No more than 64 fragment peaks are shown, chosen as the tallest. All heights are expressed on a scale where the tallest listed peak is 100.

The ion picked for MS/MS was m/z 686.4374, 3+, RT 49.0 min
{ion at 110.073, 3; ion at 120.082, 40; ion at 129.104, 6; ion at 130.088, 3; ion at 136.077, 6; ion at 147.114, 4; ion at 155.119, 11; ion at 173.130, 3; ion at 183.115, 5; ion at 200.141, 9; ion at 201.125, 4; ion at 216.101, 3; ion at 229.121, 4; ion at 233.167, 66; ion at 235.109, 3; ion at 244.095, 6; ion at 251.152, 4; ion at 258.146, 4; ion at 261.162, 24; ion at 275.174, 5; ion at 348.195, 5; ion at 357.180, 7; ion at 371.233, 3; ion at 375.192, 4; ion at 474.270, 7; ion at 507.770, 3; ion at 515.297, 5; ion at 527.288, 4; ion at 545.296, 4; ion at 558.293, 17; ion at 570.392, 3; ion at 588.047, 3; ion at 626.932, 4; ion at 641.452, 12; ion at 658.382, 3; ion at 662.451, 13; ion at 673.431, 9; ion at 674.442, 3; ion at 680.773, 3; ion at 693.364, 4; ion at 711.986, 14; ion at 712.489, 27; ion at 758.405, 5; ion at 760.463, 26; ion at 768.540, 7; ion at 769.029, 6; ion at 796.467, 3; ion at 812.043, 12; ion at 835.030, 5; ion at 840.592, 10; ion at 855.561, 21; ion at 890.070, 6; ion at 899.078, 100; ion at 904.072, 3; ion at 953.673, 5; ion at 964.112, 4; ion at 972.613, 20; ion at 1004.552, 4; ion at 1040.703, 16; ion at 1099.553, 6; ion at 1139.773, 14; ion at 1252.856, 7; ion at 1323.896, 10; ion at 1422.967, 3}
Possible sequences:
1. LFSSSLVAIVSLKAPRKLK, 0.99
Modifications: none | Formula: C96H169N25O24 | Cleavages seen: 14 of 18 | From protein: WD repeat domain phosphoinositide-interacting protein 2 (WIPI2, Q9Y4P8) | Protein positions: 82-100 | Neutral mass: 2056.290 Da | Stretches of unproven order: S5-L6, P15-L18
Explained peaks:
- 120.082: imm F
- 129.104: y1-H2O
- 130.088: y1-NH3
- 147.114: y1
- 173.130: internal SL-CO
- 183.115: internal SL-H2O
- 200.141: internal KA
- 201.125: internal SL
- 233.167: a2
- 235.109: internal FS
- 261.162: b2
- 348.195: b3
- 371.233: internal SLVA
- 375.192: internal SSSL
- 570.392: y10(2+)
- 626.932: y11(2+)
- 641.452: y5
- 662.451: y12(2+)
- 711.986: y13(2+)
- 712.489: y6
- 812.043: y15(2+)
- 840.592: y7
- 855.561: y16(2+)
- 890.070: y17-H2O(2+)
- 899.078: y17(2+)
- 953.673: y8
- 972.613: y18(2+)
- 1040.703: y9
- 1139.773: y10
- 1252.856: y11
- 1323.896: y12
- 1422.967: y13

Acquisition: The sample under study is from Homo sapiens. Protein digestion was performed with trypsin. Peptides were fragmented with HCD.